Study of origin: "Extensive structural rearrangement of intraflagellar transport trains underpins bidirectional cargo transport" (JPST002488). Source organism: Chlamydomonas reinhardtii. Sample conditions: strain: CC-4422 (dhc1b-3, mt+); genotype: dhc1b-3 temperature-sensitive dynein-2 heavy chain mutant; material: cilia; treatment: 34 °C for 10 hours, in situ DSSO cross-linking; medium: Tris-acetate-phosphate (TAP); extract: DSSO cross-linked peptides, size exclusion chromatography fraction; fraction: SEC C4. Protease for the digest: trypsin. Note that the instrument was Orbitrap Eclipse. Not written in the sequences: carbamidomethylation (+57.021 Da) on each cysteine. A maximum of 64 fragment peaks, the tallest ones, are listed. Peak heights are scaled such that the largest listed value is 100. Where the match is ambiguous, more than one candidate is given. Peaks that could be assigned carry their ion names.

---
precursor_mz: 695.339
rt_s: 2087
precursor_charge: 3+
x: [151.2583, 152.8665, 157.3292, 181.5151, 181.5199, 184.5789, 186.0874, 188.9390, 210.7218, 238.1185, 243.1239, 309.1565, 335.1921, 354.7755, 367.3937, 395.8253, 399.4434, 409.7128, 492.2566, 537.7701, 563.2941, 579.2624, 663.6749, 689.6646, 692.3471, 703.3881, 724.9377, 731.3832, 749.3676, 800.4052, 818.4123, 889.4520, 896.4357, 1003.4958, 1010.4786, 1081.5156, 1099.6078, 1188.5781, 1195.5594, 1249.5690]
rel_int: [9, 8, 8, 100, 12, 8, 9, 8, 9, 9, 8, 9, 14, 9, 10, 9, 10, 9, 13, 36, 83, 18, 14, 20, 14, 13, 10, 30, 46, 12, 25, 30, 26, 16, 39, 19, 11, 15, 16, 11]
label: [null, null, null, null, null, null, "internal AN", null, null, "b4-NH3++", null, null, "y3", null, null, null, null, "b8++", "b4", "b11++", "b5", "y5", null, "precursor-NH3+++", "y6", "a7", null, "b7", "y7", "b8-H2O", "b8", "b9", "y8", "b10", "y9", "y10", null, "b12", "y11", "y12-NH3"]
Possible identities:
1. RSTFAPASANANFGIEDSTK 99%
Formula: C89H138N26O32
Theoretical neutral mass: 2082.9970 Da
Bonds covered: 12 of 19
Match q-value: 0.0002
Species: Chlamydomonas reinhardtii
Observed mass: 2082.995 Da